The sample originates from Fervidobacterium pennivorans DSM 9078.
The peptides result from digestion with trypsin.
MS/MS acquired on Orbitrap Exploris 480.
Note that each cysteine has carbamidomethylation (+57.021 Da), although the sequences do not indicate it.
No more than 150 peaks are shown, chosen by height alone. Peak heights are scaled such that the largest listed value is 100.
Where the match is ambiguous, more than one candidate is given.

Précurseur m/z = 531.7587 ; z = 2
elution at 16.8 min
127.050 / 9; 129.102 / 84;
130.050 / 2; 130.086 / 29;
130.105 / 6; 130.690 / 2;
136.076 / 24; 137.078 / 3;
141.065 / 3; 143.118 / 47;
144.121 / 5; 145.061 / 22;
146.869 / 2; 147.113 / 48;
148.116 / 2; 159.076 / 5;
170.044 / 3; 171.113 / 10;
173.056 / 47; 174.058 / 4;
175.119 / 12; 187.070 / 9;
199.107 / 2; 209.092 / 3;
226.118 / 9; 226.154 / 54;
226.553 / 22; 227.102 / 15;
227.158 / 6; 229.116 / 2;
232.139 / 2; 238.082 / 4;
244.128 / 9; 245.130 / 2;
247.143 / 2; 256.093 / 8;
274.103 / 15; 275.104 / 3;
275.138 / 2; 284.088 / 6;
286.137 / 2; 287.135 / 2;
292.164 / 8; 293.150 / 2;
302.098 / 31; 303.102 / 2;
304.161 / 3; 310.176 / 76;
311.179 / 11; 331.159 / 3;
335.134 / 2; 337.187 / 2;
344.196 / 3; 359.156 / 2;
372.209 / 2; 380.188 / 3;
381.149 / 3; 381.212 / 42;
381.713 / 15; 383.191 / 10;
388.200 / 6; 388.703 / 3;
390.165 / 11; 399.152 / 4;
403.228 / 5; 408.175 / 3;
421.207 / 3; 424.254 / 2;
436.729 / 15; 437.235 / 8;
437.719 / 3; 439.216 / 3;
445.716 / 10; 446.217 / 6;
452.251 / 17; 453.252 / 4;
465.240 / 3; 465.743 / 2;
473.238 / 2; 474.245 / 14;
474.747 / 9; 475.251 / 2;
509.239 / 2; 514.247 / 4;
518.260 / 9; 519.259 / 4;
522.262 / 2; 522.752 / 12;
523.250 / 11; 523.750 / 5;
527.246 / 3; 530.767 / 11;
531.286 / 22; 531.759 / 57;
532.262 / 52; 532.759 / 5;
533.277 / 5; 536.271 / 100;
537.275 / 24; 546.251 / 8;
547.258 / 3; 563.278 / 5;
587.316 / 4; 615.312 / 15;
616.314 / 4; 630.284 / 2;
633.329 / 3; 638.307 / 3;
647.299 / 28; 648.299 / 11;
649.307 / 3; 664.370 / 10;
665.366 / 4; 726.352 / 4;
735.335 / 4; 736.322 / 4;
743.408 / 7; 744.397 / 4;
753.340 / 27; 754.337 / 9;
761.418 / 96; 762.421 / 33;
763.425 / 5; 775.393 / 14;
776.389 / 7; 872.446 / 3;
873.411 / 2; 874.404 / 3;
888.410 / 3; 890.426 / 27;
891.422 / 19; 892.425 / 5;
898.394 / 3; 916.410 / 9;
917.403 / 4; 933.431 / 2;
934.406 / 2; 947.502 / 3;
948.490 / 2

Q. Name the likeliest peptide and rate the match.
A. N(deam)GEPKPEYK, 0.99

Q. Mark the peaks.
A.
129.102  y1-H2O
130.086  y1-NH3
130.105  y1-H2O iso1
136.076  imm Y
137.078  imm Y iso1
145.061  a2
147.113  y1
148.116  y1 iso1
159.076  int. GE-CO
173.056  b2
174.058  b2 iso1
187.070  int. GE
199.107  int. EP-CO
209.092  int. EP-H2O
226.154  int. PK
227.102  int. EP
227.158  int. PK iso1
274.103  a3
275.104  a3 iso1
284.088  b3-H2O
292.164  y2-H2O
293.150  y2-NH3
302.098  b3
303.102  b3 iso1
310.176  y2
311.179  y2 iso1
372.209  y6-H2O²⁺
381.212  y6²⁺
381.713  y6²⁺ iso1
390.165  int. PEY
399.152  b4
421.207  y3-H2O
436.729  y7-H2O²⁺
437.235  y7-H2O²⁺ iso1
439.216  y3
452.251  int. EPKP
453.252  int. EPKP iso1
465.240  y8-H2O²⁺
465.743  y8-H2O²⁺ iso1
474.245  y8²⁺
474.747  y8²⁺ iso1
475.251  y8²⁺ iso2
509.239  b5-H2O
518.260  y4-H2O
519.259  y4-H2O iso1
522.752  parent-H2O²⁺
523.250  parent-H2O²⁺ iso1
523.750  parent-H2O²⁺ iso2
527.246  b5
531.759  parent²⁺
532.262  parent²⁺ iso1
532.759  parent²⁺ iso2
536.271  y4
537.275  y4 iso1
615.312  int. PKPEY
616.314  int. PKPEY iso1
664.370  y5
735.335  b7-H2O
743.408  y6-H2O
744.397  y6-NH3
753.340  b7
754.337  b7 iso1
761.418  y6
762.421  y6 iso1
763.425  y6 iso2
872.446  y7-H2O
888.410  a8
898.394  b8-H2O
916.410  b8

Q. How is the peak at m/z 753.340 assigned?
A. At m/z 753.340 the ion is b7, which denotes the first 7 residues (NGEPKPE), charge 1+.